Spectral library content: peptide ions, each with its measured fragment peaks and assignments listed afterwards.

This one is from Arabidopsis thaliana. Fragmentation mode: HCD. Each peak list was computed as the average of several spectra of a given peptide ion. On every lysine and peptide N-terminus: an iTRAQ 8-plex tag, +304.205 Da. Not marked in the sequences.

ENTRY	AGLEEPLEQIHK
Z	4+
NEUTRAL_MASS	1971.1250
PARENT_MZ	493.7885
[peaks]
m/z 433.2664 intensiteit 999 [b2]
m/z 451.3128 intensiteit 530 [y1]
m/z 110.0707 intensiteit 501 [Imm-H]
m/z 376.2451 intensiteit 500 [b1]
m/z 183.1485 intensiteit 439 [internal-PL-CO]
m/z 102.0544 intensiteit 405 [Imm-E]
m/z 588.3714 intensiteit 399 [y2]
m/z 201.1834 intensiteit 349
m/z 546.3500 intensiteit 316 [b3]
m/z 294.6896 intensiteit 273 [y2²⁺]
m/z 518.3553 intensiteit 227 [a3]
m/z 211.1433 intensiteit 220 [internal-PL]
m/z 203.1827 intensiteit 208
m/z 219.1941 intensiteit 205
m/z 340.1856 intensiteit 204 [internal-EPL]
m/z 468.2435 intensiteit 169 [internal-PLEQ]
m/z 141.0930 intensiteit 136
m/z 153.1077 intensiteit 130
m/z 145.1007 intensiteit 130
m/z 243.1336 intensiteit 129 [internal-LE]
m/z 221.1934 intensiteit 121
m/z 305.2085 intensiteit 119 [tag ion]
m/z 241.0809 intensiteit 112 [internal-EE-H2O]
m/z 371.1911 intensiteit 110 [internal-LEQ]
m/z 205.1893 intensiteit 106
m/z 258.1081 intensiteit 103 [internal-EQ]
m/z 143.0998 intensiteit 100
m/z 143.1174 intensiteit 96
m/z 145.1082 intensiteit 94
m/z 701.4572 intensiteit 84 [y3]
m/z 259.0926 intensiteit 83 [internal-EE]
m/z 215.1384 intensiteit 80 [internal-LE-CO]
m/z 240.0972 intensiteit 77 [internal-EQ-H2O]
m/z 370.1894 intensiteit 76
m/z 129.0655 intensiteit 69
m/z 584.8524 intensiteit 69 [y7²⁺]
m/z 357.2120 intensiteit 60
m/z 101.0703 intensiteit 50 [Imm-Q]
m/z 130.0493 intensiteit 50
Estimated confidence: 0.99

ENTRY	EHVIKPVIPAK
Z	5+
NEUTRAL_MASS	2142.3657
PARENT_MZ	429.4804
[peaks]
m/z 369.2578 intensiteit 999
m/z 286.1588 intensiteit 747 [b2²⁺]
m/z 201.1838 intensiteit 632
m/z 451.3152 intensiteit 600 [y1]
m/z 110.0709 intensiteit 484 [Imm-H]
m/z 434.2538 intensiteit 438 [b1]
m/z 571.3088 intensiteit 394 [b2]
m/z 219.1945 intensiteit 376
m/z 362.1274 intensiteit 369
m/z 483.3046 intensiteit 313
m/z 203.1832 intensiteit 306
m/z 405.9244 intensiteit 266 [b5³⁺]
m/z 153.1104 intensiteit 259
m/z 335.6933 intensiteit 243 [b3²⁺]
m/z 221.1937 intensiteit 232
m/z 461.2955 intensiteit 212
m/z 169.1336 intensiteit 200
m/z 184.7588 intensiteit 195
m/z 518.8229 intensiteit 187
m/z 205.1901 intensiteit 184
m/z 175.0862 intensiteit 174
m/z 341.0192 intensiteit 174
m/z 305.2099 intensiteit 167 [tag ion]
m/z 145.1010 intensiteit 160
m/z 109.4720 intensiteit 160
m/z 141.0933 intensiteit 159
m/z 109.4557 intensiteit 153
m/z 508.3361 intensiteit 153
m/z 565.8209 intensiteit 151
m/z 251.4774 intensiteit 148
m/z 109.4885 intensiteit 145
m/z 141.4568 intensiteit 143
m/z 522.3541 intensiteit 135 [y2]
m/z 469.3073 intensiteit 128
m/z 619.4100 intensiteit 127 [y3]
m/z 141.1022 intensiteit 114
m/z 504.8284 intensiteit 110
m/z 223.2003 intensiteit 109
m/z 362.2195 intensiteit 109
m/z 368.7575 intensiteit 104
m/z 333.2177 intensiteit 103
m/z 321.6938 intensiteit 102
m/z 171.0370 intensiteit 102
m/z 347.2127 intensiteit 99
m/z 141.4812 intensiteit 96
m/z 362.0303 intensiteit 91
m/z 359.0293 intensiteit 91
m/z 215.1222 intensiteit 90
m/z 147.1110 intensiteit 89
m/z 564.4037 intensiteit 88
m/z 440.2763 intensiteit 86
m/z 106.6642 intensiteit 84
m/z 392.2342 intensiteit 84 [b4²⁺]
m/z 388.2835 intensiteit 83
m/z 184.7964 intensiteit 83
m/z 452.3116 intensiteit 81 [y1 isotope]
m/z 217.1163 intensiteit 77
m/z 143.1024 intensiteit 76
m/z 139.0865 intensiteit 76
m/z 355.2565 intensiteit 75
m/z 149.0434 intensiteit 73
m/z 283.6844 intensiteit 72
m/z 184.7243 intensiteit 70
m/z 310.2053 intensiteit 69 [y3²⁺]
m/z 129.1021 intensiteit 68
m/z 771.1661 intensiteit 67
m/z 574.3672 intensiteit 66
m/z 225.7059 intensiteit 66
m/z 106.7284 intensiteit 66
m/z 171.0691 intensiteit 66
m/z 519.3409 intensiteit 65
m/z 171.0051 intensiteit 65
m/z 154.9677 intensiteit 65
m/z 136.0750 intensiteit 60
m/z 608.3843 intensiteit 59 [b5²⁺]
m/z 328.3350 intensiteit 58
m/z 1917.5006 intensiteit 57
m/z 109.0910 intensiteit 56
m/z 550.5809 intensiteit 56
m/z 1074.6943 intensiteit 55
m/z 166.6499 intensiteit 55
m/z 318.2805 intensiteit 54
m/z 166.7607 intensiteit 54
m/z 442.3778 intensiteit 53
m/z 169.2504 intensiteit 53
m/z 175.1175 intensiteit 53
m/z 130.0856 intensiteit 53
m/z 741.2336 intensiteit 53
m/z 1188.1624 intensiteit 52
m/z 375.6377 intensiteit 50
m/z 330.9350 intensiteit 50
m/z 299.4590 intensiteit 50
m/z 180.6404 intensiteit 49
m/z 111.7547 intensiteit 48
m/z 205.0007 intensiteit 45
m/z 232.4951 intensiteit 44
Estimated confidence: 0.99